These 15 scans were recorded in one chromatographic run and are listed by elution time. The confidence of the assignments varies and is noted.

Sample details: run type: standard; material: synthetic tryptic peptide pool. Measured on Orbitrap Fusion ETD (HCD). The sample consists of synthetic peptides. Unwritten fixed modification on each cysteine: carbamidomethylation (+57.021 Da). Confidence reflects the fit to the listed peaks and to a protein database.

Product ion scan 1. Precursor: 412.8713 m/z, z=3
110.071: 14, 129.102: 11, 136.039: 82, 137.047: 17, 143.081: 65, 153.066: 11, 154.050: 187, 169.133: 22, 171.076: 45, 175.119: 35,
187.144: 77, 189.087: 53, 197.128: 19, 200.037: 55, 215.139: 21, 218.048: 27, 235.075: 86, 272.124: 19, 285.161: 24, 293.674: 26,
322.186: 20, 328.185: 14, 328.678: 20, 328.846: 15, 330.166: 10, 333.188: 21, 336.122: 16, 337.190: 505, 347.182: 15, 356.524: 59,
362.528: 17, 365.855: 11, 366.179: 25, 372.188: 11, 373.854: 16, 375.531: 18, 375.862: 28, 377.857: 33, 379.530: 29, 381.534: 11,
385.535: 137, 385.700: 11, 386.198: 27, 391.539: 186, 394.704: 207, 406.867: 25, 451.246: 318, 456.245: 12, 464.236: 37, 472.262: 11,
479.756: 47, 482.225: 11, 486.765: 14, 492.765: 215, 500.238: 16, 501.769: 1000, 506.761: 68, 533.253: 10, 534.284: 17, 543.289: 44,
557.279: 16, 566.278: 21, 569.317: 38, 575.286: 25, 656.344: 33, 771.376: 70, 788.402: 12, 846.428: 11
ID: SM[Oxidation]TLDSPRASR - almost certain
Chemical formula: C48H85N17O19S; Backbone bonds with an ion: 8 of 10
Fragment matches: 171.076 (b2-CH4SO) | 175.119 (y1) | 187.144 (int(TL-CO)) | 197.128 (int(TL-H2O)) | 215.139 (int(TL)) | 235.075 (b2) | 272.124 (b3-CH4SO) | 285.161 (y5-NH3^2) | 293.674 (y5^2) | 328.185 (y6-H2O^2) | 328.678 (y6-NH3^2) | 330.166 (int(TLD)) | 333.188 (y3) | 336.122 (b3) | 337.190 (y6^2) | 385.700 (y7-H2O^2) | 391.539 (parent-CH4SO^3) | 394.704 (y7^2) | 406.867 (parent-H2O^3) | 451.246 (y8^2) | 472.262 (y4-NH3) | 492.765 (y9-H2O^2) | 500.238 (b5-CH4SO) | 501.769 (y9^2) | 543.289 (y10-CH4SO^2) | 566.278 (y10-H2O^2) | 569.317 (y5-NH3) | 575.286 (y10^2) | 656.344 (y6-NH3) | 771.376 (y7-NH3) | 788.402 (y7)

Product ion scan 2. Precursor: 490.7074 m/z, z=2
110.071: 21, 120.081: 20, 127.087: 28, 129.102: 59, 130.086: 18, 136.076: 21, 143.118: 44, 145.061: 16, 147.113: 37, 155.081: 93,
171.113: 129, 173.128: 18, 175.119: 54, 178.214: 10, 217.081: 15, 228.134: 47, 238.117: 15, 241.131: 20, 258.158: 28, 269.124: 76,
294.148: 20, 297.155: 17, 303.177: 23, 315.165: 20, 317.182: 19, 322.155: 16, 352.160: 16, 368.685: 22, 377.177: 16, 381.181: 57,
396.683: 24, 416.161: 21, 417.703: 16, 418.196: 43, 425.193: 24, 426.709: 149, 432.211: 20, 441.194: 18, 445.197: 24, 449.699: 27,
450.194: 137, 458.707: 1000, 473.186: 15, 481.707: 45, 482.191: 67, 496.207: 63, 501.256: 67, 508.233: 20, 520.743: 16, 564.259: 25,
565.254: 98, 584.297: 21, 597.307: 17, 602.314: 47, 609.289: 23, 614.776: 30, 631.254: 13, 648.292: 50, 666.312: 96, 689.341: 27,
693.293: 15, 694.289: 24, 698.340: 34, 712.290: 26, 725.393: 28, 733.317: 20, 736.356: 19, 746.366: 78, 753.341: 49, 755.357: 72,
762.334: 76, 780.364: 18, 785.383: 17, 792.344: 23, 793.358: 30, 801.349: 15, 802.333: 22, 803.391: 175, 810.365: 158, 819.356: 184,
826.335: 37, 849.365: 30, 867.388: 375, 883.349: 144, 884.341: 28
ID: unassigned

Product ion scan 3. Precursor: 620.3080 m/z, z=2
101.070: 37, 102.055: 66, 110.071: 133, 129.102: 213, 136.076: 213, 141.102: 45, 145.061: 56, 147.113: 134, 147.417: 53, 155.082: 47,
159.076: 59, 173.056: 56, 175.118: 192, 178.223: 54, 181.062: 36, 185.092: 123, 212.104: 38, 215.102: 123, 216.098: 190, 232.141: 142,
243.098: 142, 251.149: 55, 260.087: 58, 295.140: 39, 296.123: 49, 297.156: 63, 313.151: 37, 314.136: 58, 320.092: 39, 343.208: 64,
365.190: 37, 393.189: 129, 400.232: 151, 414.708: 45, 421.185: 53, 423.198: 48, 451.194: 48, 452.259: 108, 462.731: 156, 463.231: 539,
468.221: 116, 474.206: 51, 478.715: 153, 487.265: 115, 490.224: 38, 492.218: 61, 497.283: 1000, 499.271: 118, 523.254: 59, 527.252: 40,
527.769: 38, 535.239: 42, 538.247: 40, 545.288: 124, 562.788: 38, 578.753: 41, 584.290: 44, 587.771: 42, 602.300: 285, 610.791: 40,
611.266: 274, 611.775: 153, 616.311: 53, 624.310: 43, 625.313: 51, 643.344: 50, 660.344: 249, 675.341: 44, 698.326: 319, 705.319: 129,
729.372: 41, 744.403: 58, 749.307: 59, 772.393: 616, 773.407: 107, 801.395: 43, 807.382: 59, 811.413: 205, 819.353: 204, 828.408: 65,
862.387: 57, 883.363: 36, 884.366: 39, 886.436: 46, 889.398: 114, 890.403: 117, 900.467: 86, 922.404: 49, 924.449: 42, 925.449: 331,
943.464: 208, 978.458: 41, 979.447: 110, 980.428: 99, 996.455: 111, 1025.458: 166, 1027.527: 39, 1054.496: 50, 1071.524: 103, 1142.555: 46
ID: unidentified

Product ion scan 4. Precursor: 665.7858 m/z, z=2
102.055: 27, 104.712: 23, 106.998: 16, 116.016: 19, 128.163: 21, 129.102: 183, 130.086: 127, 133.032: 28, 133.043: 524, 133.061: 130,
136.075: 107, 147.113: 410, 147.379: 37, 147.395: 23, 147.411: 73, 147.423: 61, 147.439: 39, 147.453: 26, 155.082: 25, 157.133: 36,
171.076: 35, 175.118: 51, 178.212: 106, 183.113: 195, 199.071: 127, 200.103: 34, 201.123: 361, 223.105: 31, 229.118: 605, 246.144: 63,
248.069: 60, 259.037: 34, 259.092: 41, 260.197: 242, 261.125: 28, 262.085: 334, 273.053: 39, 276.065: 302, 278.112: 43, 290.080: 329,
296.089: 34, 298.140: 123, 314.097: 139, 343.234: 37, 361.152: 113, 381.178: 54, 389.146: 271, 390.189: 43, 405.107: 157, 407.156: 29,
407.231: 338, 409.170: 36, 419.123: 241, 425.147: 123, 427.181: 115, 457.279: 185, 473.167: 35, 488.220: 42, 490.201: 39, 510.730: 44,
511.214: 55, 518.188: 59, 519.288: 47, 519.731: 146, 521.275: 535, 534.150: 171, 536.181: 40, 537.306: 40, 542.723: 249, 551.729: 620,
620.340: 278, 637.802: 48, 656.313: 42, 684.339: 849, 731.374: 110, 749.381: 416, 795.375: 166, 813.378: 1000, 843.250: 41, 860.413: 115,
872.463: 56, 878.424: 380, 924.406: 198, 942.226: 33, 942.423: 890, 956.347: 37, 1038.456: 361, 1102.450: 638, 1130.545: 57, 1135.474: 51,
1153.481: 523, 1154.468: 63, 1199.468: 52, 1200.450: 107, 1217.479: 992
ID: no reliable match

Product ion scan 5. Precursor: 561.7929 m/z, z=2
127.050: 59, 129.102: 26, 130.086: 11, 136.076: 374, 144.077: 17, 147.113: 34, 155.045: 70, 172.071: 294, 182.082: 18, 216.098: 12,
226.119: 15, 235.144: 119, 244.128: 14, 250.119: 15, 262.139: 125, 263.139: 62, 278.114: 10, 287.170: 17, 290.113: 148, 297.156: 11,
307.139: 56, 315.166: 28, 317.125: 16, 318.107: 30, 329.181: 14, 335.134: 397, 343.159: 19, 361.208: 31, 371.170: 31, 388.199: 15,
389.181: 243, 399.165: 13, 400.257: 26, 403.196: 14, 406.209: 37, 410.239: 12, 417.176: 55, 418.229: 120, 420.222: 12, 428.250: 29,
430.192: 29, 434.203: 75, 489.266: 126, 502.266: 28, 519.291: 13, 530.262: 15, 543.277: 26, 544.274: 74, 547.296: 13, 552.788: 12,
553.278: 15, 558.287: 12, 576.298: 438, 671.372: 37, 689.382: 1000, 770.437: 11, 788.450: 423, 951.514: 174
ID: GNYVLSAGVDK - almost certain
Chemical formula: C49H79N13O17; Backbone bonds with an ion: 9 of 10
Fragment matches: 129.102 (y1-H2O) | 130.086 (y1-NH3) | 136.076 (imm. Y) | 144.077 (a2) | 147.113 (y1) | 155.045 (b2-NH3) | 172.071 (b2) | 216.098 (int(SAG)) | 235.144 (int(YV-CO)) | 244.128 (y2-H2O) | 250.119 (int(NY-CO)) | 262.139 (y2) | 263.139 (int(YV)) | 278.114 (int(NY)) | 307.139 (a3) | 315.166 (int(SAGV)) | 317.125 (b3-H2O) | 318.107 (b3-NH3) | 329.181 (int(LSAG)) | 335.134 (b3) | 343.159 (int(AGVD)) | 361.208 (y3) | 406.209 (a4) | 417.176 (b4-NH3) | 418.229 (y4) | 434.203 (b4) | 489.266 (y5) | 530.262 (b5-NH3) | 552.788 (parent-H2O^2) | 553.278 (parent-NH3^2) | 558.287 (y6-H2O) | 576.298 (y6) | 671.372 (y7-H2O) | 689.382 (y7) | 770.437 (y8-H2O) | 788.450 (y8) | 951.514 (y9)

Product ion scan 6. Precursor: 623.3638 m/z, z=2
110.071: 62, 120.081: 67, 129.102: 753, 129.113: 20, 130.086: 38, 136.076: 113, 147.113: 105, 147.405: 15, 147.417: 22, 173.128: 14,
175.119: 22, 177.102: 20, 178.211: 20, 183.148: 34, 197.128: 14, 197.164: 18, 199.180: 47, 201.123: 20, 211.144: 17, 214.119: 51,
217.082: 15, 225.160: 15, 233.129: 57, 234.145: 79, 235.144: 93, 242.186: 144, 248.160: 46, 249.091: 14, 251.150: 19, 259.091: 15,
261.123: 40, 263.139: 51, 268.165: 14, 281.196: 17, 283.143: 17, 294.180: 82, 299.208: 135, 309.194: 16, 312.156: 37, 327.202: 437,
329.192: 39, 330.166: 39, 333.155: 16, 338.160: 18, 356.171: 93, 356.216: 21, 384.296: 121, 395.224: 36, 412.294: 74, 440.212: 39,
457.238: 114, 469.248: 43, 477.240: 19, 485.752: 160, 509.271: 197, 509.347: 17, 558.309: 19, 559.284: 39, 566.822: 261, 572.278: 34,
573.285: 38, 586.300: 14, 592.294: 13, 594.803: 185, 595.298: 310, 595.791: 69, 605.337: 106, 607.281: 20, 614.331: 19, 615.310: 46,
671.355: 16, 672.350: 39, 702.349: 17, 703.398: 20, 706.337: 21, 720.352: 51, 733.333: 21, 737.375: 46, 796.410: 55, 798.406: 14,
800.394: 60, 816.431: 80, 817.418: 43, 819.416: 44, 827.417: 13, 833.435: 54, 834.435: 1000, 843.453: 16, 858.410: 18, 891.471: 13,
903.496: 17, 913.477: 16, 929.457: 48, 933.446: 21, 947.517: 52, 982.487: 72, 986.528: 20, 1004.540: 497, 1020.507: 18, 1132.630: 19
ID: IKGLPIDNFTK - almost certain
Chemical formula: C58H96N14O16; Backbone bonds with an ion: 9 of 10
Fragment matches: 120.081 (imm. F) | 129.102 (y1-H2O) | 130.086 (y1-NH3) | 147.113 (y1) | 183.148 (int(LP-CO)) | 211.144 (int(LP)) | 225.160 (b2-NH3) | 242.186 (b2) | 248.160 (y2) | 268.165 (int(GLP)) | 281.196 (b3-H2O) | 299.208 (b3) | 384.296 (a4) | 395.224 (y3) | 412.294 (b4) | 440.212 (int(PIDN)) | 509.271 (y4) | 509.347 (b5) | 558.309 (y10-NH3^2) | 566.822 (y10^2) | 720.352 (y6-NH3) | 737.375 (y6) | 816.431 (y7-H2O) | 817.418 (y7-NH3) | 834.435 (y7) | 947.517 (y8) | 986.528 (y9-H2O) | 1004.540 (y9) | 1132.630 (y10)

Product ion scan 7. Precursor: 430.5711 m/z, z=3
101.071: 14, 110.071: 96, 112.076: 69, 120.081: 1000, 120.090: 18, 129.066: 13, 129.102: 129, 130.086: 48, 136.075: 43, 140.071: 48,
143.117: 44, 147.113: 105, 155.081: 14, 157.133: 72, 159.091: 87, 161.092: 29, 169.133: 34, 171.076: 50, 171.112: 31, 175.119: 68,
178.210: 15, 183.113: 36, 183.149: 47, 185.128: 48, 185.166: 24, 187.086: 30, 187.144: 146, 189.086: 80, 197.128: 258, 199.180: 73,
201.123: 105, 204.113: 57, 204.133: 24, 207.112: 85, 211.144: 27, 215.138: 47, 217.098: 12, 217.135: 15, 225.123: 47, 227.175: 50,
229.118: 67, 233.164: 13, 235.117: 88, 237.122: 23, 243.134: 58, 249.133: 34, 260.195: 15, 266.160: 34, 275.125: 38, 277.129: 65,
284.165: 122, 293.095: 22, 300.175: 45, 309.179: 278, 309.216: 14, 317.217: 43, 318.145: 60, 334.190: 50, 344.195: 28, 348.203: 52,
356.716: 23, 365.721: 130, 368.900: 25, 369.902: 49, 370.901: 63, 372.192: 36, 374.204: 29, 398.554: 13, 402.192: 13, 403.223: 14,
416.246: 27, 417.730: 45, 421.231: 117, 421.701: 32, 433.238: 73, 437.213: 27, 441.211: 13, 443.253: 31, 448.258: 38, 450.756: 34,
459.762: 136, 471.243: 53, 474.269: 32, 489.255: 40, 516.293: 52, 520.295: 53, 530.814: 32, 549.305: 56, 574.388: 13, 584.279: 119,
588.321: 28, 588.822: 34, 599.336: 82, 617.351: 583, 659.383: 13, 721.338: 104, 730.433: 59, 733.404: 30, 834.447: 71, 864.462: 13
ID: unassigned

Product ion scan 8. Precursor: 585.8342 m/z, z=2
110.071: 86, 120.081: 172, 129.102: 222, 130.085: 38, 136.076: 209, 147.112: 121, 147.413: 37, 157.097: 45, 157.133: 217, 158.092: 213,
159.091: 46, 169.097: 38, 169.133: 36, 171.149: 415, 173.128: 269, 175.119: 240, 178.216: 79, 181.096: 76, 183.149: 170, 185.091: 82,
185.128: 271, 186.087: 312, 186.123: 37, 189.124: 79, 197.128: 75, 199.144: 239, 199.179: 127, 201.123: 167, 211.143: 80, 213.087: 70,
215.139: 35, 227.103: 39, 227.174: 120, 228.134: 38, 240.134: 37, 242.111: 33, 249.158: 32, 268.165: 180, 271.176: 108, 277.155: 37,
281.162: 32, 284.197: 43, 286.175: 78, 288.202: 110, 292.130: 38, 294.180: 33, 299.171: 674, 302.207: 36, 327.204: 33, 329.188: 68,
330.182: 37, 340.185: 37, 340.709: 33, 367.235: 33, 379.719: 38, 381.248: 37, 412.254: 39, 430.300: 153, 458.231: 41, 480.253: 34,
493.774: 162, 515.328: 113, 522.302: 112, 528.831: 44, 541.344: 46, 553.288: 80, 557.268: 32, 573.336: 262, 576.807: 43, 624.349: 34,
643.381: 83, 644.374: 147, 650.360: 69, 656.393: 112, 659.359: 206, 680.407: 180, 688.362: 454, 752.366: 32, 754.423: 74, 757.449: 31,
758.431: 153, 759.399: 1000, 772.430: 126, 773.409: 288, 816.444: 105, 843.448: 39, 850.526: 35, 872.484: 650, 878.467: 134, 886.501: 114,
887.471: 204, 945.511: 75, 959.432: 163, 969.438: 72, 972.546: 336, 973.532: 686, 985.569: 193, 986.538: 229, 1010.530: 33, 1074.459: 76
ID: LAVAGEDARIR - more likely than not
Fragment matches: 157.133 (a2) | 158.092 (y1-NH3) | 175.119 (y1) | 185.128 (b2) | 228.134 (int(VAG)) | 271.176 (y2-NH3) | 284.197 (b3) | 288.202 (y2) | 299.171 (int(AVAG)) | 412.254 (b5) | 493.774 (y9^2) | 759.399 (y6) | 816.444 (y7) | 887.471 (y8) | 986.538 (y9)

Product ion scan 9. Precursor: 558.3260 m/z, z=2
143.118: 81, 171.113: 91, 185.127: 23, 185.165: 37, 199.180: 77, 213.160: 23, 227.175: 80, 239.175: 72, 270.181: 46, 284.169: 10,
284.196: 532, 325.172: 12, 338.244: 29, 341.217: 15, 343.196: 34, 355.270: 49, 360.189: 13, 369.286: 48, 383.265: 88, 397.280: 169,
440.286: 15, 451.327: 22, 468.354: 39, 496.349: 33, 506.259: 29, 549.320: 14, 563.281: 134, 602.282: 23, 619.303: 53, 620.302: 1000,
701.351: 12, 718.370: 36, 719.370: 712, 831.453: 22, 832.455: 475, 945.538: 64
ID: no peptide assigned

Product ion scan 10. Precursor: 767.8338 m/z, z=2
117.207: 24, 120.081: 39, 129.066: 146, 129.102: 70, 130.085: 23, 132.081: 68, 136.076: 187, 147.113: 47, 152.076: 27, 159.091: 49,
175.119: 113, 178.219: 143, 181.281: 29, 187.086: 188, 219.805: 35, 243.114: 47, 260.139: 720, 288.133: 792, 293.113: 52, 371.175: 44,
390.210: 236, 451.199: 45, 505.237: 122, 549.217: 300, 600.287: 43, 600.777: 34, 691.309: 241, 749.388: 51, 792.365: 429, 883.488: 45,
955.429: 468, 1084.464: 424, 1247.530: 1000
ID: TWYEYTWDSQR - almost certain
Chemical formula: C71H91N17O22; Backbone bonds with an ion: 8 of 10
Fragment matches: 136.076 (imm. Y) | 159.091 (imm. W) | 175.119 (y1) | 260.139 (a2) | 288.133 (b2) | 293.113 (int(YE)) | 390.210 (y3) | 451.199 (b3) | 505.237 (y4) | 691.309 (y5) | 792.365 (y6) | 955.429 (y7) | 1084.464 (y8) | 1247.530 (y9)

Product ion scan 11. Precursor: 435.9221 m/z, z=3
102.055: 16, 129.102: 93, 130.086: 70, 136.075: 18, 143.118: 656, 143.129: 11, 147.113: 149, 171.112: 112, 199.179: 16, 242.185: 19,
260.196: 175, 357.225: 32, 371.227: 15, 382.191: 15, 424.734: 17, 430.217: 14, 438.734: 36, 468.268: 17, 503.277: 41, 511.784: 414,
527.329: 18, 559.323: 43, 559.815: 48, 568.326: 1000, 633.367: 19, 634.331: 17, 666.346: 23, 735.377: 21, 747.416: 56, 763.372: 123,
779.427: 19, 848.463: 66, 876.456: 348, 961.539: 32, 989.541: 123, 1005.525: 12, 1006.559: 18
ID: GLISRIYNELK - almost certain
Chemical formula: C59H100N16O17; Backbone bonds with an ion: 8 of 10
Fragment matches: 102.055 (imm. E) | 129.102 (y1-H2O) | 130.086 (y1-NH3) | 136.075 (imm. Y) | 143.118 (a2) | 147.113 (y1) | 171.112 (b2) | 242.185 (y2-H2O) | 260.196 (y2) | 357.225 (int(ISR)) | 371.227 (b4) | 468.268 (y7^2) | 503.277 (y4) | 511.784 (y8^2) | 527.329 (b5) | 559.323 (y9-H2O^2) | 559.815 (y9-NH3^2) | 568.326 (y9^2) | 666.346 (y5) | 779.427 (y6) | 1005.525 (y8-NH3)

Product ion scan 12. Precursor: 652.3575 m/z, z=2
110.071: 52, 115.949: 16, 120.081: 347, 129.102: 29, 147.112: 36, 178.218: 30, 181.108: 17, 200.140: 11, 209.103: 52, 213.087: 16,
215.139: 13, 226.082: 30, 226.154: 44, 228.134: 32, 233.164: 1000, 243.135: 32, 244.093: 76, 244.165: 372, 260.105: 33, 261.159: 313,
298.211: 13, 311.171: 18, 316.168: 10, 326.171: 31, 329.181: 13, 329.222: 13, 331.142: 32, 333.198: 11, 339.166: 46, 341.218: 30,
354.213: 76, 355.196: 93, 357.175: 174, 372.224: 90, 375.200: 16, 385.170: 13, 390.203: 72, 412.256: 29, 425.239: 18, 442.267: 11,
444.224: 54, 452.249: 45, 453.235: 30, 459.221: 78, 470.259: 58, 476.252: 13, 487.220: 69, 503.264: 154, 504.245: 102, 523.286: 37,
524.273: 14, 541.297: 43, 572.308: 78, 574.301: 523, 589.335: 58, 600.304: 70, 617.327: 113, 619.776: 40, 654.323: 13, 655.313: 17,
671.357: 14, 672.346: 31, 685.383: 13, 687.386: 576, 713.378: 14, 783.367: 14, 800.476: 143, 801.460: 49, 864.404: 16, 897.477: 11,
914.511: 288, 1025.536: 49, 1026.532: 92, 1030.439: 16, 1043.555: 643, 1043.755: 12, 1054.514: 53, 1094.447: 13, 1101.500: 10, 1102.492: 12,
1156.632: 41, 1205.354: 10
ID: FIENLIAMQPK - almost certain
Chemical formula: C60H98N14O16S; Backbone bonds with an ion: 10 of 10
Fragment matches: 120.081 (imm. F) | 129.102 (y1-H2O) | 147.112 (y1) | 200.140 (int(NL-CO)) | 215.139 (int(IE-CO)) | 226.082 (int(EN-H2O)) | 226.154 (y2-H2O) | 228.134 (int(NL)) | 233.164 (a2) | 243.135 (int(IE)) | 244.093 (int(EN)) | 244.165 (y2) | 260.105 (int(MQ)) | 261.159 (b2) | 298.211 (int(LIA)) | 316.168 (int(IAM)) | 331.142 (int(AMQ)) | 339.166 (int(IEN-H2O)) | 341.218 (int(NLI)) | 354.213 (y3-H2O) | 355.196 (y3-NH3) | 357.175 (int(IEN)) | 372.224 (y3) | 390.203 (b3) | 412.256 (int(NLIA)) | 444.224 (int(IAMQ)) | 470.259 (int(IENL)) | 476.252 (a4) | 487.220 (b4-NH3) | 503.264 (y4) | 504.245 (b4) | 574.301 (y5) | 589.335 (a5) | 600.304 (b5-NH3) | 617.327 (b5) | 687.386 (y6) | 800.476 (y7) | 897.477 (y8-NH3) | 914.511 (y8) | 1025.536 (y9-H2O) | 1026.532 (y9-NH3) | 1043.555 (y9) | 1156.632 (y10)

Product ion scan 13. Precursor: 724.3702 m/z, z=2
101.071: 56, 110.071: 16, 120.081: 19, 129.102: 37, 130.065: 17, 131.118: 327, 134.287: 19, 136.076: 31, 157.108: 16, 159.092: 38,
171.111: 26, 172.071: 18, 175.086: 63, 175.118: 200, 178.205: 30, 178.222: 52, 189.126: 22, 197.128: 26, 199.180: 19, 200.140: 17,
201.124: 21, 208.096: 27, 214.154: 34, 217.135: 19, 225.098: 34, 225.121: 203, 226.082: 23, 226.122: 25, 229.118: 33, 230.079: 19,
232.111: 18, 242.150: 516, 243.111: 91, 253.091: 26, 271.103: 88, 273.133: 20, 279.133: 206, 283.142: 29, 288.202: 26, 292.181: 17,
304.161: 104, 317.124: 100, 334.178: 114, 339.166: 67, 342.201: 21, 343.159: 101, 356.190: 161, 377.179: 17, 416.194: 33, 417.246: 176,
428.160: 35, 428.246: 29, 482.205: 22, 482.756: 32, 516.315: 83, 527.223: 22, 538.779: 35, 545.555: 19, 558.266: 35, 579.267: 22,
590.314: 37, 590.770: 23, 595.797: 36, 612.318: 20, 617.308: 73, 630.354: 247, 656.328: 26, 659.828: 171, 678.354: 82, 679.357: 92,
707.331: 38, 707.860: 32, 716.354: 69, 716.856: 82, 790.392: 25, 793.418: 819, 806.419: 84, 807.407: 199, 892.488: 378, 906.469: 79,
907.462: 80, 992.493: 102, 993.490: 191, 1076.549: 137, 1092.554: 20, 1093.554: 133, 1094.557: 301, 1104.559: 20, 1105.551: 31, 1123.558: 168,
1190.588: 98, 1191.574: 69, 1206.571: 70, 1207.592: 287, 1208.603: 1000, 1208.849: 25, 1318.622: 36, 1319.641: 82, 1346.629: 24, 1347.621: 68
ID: no reliable match

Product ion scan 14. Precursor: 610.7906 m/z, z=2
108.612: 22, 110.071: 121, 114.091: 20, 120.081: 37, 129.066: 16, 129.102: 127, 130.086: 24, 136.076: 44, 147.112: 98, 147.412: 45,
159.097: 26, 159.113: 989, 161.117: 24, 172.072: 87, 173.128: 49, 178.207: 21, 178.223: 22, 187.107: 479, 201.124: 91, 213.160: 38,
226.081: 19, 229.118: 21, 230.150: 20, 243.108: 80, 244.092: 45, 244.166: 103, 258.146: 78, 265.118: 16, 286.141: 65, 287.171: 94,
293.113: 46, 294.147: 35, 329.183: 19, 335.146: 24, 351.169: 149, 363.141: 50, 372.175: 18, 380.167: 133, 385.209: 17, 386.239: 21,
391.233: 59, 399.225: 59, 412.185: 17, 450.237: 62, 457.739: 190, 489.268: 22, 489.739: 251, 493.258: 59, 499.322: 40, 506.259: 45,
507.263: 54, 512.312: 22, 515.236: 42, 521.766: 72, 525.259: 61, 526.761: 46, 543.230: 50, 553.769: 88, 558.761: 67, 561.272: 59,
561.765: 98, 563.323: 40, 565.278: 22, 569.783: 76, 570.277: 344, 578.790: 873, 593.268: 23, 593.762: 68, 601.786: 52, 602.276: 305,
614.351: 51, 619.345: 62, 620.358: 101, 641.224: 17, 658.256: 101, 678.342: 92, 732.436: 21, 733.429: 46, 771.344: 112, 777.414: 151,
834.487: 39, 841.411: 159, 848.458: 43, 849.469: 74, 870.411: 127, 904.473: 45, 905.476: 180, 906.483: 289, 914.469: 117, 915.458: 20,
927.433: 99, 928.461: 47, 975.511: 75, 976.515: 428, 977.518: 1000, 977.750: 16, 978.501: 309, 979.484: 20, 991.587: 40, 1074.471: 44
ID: NGAHYDIVGM[Oxidation]K - almost certain
Chemical formula: C52H81N15O17S; Backbone bonds with an ion: 10 of 10
Fragment matches: 110.071 (imm. H) | 129.102 (y1-H2O) | 130.086 (y1-NH3) | 136.076 (imm. Y) | 147.112 (y1) | 172.072 (b2) | 226.081 (b3-NH3) | 230.150 (y2-CH4SO) | 243.108 (b3) | 287.171 (y3-CH4SO) | 294.147 (y2) | 351.169 (y3) | 363.141 (b4-NH3) | 380.167 (b4) | 385.209 (int(DIVG)) | 386.239 (y4-CH4SO) | 450.237 (y4) | 457.739 (y8-CH4SO^2) | 489.739 (y8^2) | 493.258 (y9-CH4SO^2) | 499.322 (y5-CH4SO) | 515.236 (a5) | 521.766 (y10-CH4SO^2) | 525.259 (y9^2) | 543.230 (b5) | 553.769 (y10^2) | 563.323 (y5) | 578.790 (parent-CH4SO^2) | 601.786 (parent-H2O^2) | 602.276 (parent-NH3^2) | 614.351 (y6-CH4SO) | 641.224 (b6-NH3) | 658.256 (b6) | 678.342 (y6) | 771.344 (b7) | 777.414 (y7-CH4SO) | 841.411 (y7) | 870.411 (b8) | 914.469 (y8-CH4SO) | 915.458 (y8-CH4SO 13C) | 927.433 (b9) | 1074.471 (b10)

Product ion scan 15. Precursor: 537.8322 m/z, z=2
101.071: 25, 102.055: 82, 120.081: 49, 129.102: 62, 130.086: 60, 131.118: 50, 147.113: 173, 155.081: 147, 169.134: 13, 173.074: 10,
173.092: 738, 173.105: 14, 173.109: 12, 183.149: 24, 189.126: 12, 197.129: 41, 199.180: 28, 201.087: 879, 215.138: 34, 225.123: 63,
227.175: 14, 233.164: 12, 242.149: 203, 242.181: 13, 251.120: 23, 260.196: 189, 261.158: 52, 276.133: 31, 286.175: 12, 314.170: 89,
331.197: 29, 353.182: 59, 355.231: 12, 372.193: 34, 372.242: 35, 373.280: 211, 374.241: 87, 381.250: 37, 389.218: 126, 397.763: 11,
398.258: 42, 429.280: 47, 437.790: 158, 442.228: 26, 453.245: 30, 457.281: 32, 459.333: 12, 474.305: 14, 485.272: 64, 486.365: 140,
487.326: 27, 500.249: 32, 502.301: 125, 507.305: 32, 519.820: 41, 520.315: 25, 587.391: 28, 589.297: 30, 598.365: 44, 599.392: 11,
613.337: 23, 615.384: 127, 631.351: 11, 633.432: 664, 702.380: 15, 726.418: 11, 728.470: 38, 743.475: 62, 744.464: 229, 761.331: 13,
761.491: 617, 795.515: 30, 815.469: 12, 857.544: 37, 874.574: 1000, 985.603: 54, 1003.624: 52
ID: unidentified